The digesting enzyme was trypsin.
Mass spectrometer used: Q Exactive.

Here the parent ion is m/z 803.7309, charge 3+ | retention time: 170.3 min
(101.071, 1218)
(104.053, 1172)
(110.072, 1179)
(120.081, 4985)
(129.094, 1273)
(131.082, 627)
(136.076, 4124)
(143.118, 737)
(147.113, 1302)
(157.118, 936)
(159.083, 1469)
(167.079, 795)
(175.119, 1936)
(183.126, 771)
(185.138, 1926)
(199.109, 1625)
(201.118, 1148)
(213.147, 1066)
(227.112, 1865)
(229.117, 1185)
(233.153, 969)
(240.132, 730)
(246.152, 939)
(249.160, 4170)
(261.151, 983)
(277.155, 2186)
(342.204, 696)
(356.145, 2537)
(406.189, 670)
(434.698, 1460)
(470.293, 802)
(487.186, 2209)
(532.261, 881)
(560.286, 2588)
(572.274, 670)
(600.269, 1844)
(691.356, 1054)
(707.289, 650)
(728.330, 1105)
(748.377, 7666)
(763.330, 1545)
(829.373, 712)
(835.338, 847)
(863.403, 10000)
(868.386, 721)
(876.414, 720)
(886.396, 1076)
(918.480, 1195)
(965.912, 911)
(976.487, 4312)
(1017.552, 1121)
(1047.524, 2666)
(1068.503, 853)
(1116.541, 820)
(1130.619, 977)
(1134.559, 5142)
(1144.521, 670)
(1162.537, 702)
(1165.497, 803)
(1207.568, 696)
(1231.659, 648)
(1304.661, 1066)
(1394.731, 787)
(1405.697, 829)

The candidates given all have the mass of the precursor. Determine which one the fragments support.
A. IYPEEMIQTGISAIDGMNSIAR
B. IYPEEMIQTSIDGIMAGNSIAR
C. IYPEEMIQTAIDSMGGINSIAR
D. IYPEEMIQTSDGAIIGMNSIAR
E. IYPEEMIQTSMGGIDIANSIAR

It is A, IYPEEMIQTGISAIDGMNSIAR.

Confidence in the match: 0.99
Fragment ions: imm Q 101.071, imm M 104.053, imm Y 136.076, y1 175.119, int(ID) 229.117, y2 246.152, a2 249.160, b2 277.155, int(PEE) 356.145, int(PEEM) 487.186, int(PEEMI) 600.269, y6 691.356, int(PEEMIQ) 728.330, y7 748.377, b6 763.330, y8 863.403, b7 876.414, y9 976.487, y10 1047.524, y11-18 1116.541, y11 1134.559, b10-18 1144.521, b10 1162.537, y13 1304.661, y14 1405.697